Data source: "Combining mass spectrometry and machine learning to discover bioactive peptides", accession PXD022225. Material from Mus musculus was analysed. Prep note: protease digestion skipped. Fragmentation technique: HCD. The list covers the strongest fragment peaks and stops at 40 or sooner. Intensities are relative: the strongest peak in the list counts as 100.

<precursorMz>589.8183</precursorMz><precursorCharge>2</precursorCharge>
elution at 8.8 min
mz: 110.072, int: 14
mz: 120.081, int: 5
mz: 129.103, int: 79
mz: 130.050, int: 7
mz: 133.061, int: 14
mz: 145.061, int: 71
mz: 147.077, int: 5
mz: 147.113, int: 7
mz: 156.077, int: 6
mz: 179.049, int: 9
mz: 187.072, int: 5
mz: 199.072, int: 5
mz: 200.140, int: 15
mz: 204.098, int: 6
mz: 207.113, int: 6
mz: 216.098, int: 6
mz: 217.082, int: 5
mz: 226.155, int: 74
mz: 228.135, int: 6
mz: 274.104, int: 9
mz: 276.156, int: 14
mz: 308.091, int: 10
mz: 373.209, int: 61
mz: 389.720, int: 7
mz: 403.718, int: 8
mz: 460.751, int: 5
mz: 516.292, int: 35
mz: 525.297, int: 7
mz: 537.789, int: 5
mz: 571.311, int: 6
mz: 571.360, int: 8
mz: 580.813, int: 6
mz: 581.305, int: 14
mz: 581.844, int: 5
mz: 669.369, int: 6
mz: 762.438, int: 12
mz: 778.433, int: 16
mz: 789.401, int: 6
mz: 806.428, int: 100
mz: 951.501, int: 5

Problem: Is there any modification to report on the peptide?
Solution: Nope.

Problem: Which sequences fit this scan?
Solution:
- NLERVGHPKE [0.99]

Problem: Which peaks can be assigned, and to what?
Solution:
imm. H: 110.072
y(1)-H2O: 130.050
a(2): 200.140
internal PK: 226.155
b(2): 228.135
y(2): 276.156
y(3): 373.209
b(7)^2: 403.718
b(9)^2: 516.292
prec-H2O^2: 580.813
prec-NH3^2: 581.305
b(6): 669.369
a(7): 778.433
b(7)-NH3: 789.401
b(7): 806.428
y(8): 951.501

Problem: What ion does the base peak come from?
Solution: The signal at m/z 806.428 is annotated b(7): the first 7 residues (NLERVGH), charge 1+.

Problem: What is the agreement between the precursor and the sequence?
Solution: m/z calculated: 589.8175. Resulting error: +1.4 ppm.